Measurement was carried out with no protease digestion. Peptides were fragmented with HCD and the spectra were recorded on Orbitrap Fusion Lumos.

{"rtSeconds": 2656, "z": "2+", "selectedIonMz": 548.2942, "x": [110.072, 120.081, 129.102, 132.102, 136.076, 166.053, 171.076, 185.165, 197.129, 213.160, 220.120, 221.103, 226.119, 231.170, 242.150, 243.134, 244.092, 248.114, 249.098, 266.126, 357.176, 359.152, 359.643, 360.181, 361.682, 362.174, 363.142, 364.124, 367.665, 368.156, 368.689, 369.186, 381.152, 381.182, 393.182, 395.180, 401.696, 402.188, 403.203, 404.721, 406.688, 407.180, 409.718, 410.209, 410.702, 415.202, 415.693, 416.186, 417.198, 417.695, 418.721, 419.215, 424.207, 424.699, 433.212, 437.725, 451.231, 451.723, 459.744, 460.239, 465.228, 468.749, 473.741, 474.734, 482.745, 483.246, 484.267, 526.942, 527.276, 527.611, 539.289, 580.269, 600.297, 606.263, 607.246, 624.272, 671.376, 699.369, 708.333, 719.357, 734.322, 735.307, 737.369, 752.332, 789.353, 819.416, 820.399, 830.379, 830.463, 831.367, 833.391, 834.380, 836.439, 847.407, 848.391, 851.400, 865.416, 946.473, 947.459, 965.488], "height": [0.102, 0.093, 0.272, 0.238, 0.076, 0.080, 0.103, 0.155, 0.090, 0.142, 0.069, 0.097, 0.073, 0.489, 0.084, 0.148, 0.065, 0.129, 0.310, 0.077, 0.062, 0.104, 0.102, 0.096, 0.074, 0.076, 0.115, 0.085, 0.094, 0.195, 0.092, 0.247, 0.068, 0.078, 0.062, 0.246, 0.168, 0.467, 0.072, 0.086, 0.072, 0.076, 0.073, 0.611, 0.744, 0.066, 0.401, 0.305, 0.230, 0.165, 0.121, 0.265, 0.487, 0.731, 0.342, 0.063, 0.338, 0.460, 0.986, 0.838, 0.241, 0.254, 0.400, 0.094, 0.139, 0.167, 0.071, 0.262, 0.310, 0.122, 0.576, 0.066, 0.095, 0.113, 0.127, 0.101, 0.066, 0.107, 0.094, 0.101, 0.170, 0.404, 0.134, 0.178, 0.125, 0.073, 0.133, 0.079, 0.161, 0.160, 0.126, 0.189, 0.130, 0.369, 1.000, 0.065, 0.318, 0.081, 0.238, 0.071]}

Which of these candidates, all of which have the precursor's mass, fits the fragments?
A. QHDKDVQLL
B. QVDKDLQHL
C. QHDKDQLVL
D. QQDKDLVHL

Pick C, QHDKDQLVL.

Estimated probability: 99%
Annotation: 110.072 -> imm(H) | 132.102 -> y1 | 213.160 -> y2-H2O | 231.170 -> y2 | 248.114 -> b2-H2O | 249.098 -> b2-NH3 | 266.126 -> b2 | 357.176 -> int. DQL | 363.142 -> b3-H2O | 364.124 -> b3-NH3 | 367.665 -> b6-H2O²⁺ | 368.156 -> b6-NH3²⁺ | 381.152 -> b3 | 424.207 -> b7-H2O²⁺ | 424.699 -> b7-NH3²⁺ | 433.212 -> b7²⁺ | 473.741 -> b8-H2O²⁺ | 482.745 -> b8²⁺ | 483.246 -> b8²⁺ M+1 | 484.267 -> y8²⁺ | 539.289 -> precursor-H2O²⁺ | 606.263 -> b5-H2O | 607.246 -> b5-NH3 | 624.272 -> b5 | 734.322 -> b6-H2O | 735.307 -> b6-NH3 | 752.332 -> b6 | 830.463 -> y7 | 847.407 -> b7-H2O | 848.391 -> b7-NH3 | 865.416 -> b7 | 946.473 -> b8-H2O | 947.459 -> b8-NH3